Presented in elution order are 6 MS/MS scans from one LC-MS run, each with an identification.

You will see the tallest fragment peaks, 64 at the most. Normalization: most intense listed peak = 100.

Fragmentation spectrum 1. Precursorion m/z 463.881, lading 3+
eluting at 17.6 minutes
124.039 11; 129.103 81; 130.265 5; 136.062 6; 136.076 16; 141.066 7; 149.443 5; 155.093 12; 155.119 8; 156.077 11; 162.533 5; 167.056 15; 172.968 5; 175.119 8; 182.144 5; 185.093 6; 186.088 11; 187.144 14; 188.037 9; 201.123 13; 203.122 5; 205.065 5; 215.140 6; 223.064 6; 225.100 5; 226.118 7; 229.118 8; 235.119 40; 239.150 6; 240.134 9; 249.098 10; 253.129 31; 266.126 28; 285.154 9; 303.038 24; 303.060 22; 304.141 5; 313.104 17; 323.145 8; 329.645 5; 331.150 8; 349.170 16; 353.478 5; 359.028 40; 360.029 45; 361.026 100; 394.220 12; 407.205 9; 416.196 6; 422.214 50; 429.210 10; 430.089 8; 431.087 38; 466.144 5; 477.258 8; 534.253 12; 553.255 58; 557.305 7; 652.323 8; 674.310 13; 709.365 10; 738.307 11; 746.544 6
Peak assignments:
y(3)+ +KDS 349.170
y(5)+ +GQ 534.253
y(7)+ +GM[+15.9949] 738.307
b(2)+ +HQ 266.126
b(3)+ +G 323.145
b(4)+ +V 422.214
b(5)+ +M 553.255
b(6)+ +V 652.323
y(7)-CH4SO+ 674.310
b(2)-NH3+ 249.098
a(4)+ 394.220
int(QGV) 285.154
int(QGVM) 416.196
int(GQKD) 429.210
Candidate: HQGVMVGM[+15.9949]GQKDS (near certain, 99%)

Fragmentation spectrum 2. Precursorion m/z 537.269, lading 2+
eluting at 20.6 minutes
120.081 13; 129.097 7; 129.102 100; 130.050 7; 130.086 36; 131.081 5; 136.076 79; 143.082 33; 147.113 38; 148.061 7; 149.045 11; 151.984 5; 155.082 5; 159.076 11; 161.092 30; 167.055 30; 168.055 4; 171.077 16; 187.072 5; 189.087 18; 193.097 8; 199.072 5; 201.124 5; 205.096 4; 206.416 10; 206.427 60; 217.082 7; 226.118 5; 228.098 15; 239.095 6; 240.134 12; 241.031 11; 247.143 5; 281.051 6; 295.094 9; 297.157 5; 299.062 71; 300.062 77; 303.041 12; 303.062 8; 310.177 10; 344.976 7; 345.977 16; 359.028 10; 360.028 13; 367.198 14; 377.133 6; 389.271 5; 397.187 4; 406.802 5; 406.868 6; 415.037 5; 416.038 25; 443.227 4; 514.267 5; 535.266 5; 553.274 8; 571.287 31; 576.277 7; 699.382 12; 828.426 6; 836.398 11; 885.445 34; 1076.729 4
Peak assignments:
y(1)+ +K 147.113
y(2)+ +Y 310.177
y(3)+ +G 367.198
y(4)+ +F 514.267
y(5)+ +G 571.287
y(6)+ +K 699.382
y(7)+ +E 828.426
y(8)+ +G 885.445
y(8)++ 443.227
b(2)+ +ST 189.087
y(1)-H2O+ 129.102
y(1)-NH3+ 130.086
b(2)-H2O+ 171.077
b(3)-H2O+ 228.098
a(2)+ 161.092
immonium F 120.081
immonium Y 136.076
Candidate: STGEKGFGYK (near certain, 99%)

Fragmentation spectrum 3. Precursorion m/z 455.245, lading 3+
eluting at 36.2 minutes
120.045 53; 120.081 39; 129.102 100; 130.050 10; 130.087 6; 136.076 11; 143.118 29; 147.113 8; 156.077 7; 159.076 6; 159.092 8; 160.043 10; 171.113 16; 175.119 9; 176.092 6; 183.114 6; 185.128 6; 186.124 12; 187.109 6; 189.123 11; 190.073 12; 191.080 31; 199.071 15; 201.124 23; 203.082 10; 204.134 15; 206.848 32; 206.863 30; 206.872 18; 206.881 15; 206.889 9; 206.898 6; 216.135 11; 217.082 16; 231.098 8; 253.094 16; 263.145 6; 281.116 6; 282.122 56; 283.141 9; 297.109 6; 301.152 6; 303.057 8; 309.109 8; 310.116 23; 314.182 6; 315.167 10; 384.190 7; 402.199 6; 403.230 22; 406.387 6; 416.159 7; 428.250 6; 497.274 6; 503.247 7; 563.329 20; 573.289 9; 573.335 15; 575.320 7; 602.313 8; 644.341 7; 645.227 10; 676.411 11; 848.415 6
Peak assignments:
y(1)+ +K 147.113
y(2)+ +G 204.134
y(4)+ +AQ 403.230
y(6)+ +GL 573.335
b(2)+ +KG 186.124
b(4)+ +LE 428.250
b(5)+ +F 575.320
b(8)+ +SEG 848.415
y(1)-H2O+ 129.102
y(1)-NH3+ 130.087
y(2)-NH3+ 187.109
y(3)-H2O+ 314.182
y(3)-NH3+ 315.167
b(6)-H2O+ 644.341
immonium F 120.081
Candidate: KGLEFSEGLAQGK (near certain, 99%)

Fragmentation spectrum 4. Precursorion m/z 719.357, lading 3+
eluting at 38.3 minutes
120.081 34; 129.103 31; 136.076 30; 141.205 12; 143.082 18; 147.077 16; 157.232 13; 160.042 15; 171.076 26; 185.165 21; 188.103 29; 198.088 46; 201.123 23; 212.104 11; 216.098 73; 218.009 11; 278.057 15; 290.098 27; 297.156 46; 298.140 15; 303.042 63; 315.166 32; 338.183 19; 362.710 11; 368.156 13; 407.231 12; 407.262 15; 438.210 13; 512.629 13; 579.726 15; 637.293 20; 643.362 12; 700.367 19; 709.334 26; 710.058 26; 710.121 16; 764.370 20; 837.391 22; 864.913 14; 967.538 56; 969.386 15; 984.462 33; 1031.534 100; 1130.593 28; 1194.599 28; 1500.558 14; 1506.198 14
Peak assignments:
y(6)+ 764.370
y(9)+ +PGI 1031.534
y(10)+ +Y 1194.599
y(16)++ 864.913
b(2)+ +NT 216.098
b(3)+ +V 315.166
y(1)-H2O+ 129.103
y(9)-CH4SO+ 967.538
y(10)-CH4SO+ 1130.593
b(2)-H2O+ 198.088
b(3)-H2O+ 297.156
b(3)-NH3+ 298.140
a(2)+ 188.103
immonium Y 136.076
Candidate: NTVLSGGTTMYPGIADRM[+15.9949]QK (very likely, 85%)

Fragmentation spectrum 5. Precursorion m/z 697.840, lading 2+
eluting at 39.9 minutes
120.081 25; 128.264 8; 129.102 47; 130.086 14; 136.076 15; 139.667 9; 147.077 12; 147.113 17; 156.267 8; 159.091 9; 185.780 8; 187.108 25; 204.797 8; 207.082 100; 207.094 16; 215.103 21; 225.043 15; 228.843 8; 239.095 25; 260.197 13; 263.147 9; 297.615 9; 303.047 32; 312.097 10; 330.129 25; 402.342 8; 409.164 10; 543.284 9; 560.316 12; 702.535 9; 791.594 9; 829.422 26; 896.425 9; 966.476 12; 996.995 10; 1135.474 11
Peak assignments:
y(1)+ +K 147.113
y(2)+ +L 260.197
y(4)+ +WN 560.316
y(7)+ +GPD 829.422
y(8)+ +H 966.476
b(2)+ +DV 215.103
b(3)+ +D 330.129
b(10)+ 1135.474
y(1)-H2O+ 129.102
y(1)-NH3+ 130.086
y(4)-NH3+ 543.284
a(2)+ 187.108
immonium W 159.091
Candidate: DVDVHGPDWNLK (near certain, 99%)

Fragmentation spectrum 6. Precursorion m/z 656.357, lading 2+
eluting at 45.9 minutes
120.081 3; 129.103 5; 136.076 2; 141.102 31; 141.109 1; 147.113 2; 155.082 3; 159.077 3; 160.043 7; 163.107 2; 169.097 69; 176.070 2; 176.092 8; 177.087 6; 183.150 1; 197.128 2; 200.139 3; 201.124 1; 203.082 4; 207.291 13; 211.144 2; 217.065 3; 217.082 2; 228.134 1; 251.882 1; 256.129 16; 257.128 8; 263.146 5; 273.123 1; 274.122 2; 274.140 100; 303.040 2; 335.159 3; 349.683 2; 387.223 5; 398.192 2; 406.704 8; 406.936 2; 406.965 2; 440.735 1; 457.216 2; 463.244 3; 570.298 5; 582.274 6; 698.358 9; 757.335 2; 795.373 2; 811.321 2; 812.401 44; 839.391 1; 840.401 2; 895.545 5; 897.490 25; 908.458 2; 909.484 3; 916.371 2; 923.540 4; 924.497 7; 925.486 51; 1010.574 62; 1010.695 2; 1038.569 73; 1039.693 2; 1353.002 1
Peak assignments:
y(2)+ +AS 177.087
y(3)+ +P 274.140
y(4)+ +I 387.223
b(5)+ 457.216
b(6)+ +L 570.298
b(7)+ +Q 698.358
b(7)++ 349.683
b(8)+ +N 812.401
b(8)++ 406.704
b(9)+ +I 925.486
b(9)++ 463.244
b(10)+ +I 1038.569
y(2)-H2O+ 159.077
y(3)-H2O+ 256.129
b(8)-NH3+ 795.373
b(8)-NH3++ 398.192
b(9)-NH3+ 908.458
a(9)+ 897.490
a(10)+ 1010.574
int(PA-CO) 141.102
int(PA) 169.097
int(IP-CO) 183.150
int(NI-CO) 200.139
int(IP) 211.144
int(NI) 228.134
Candidate: DGRGALQNIIPAS (near certain, 99%)

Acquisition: Species of origin: Homo sapiens. Human gut organoids were induced to form enteroendocrine cells by transient NEUROG3 expression to map the hormones and peptides these cells secrete. Conditioned media from forskolin-stimulated organoids were split by a 10 kDa filter, and the endogenous peptide filtrate was analysed by LC-MS. Ileal enteroendocrine organoid secretomes are compared with control organoids in triplicate. The sample: material: organoid conditioned medium; treatment: forskolin; dose: 10 µM; time: 24 h secretion after 5 days differentiation; extract: 10 kDa filtrate, endogenous peptides. Digestion: trypsin. Instrument and fragmentation method: Q Exactive HF, HCD.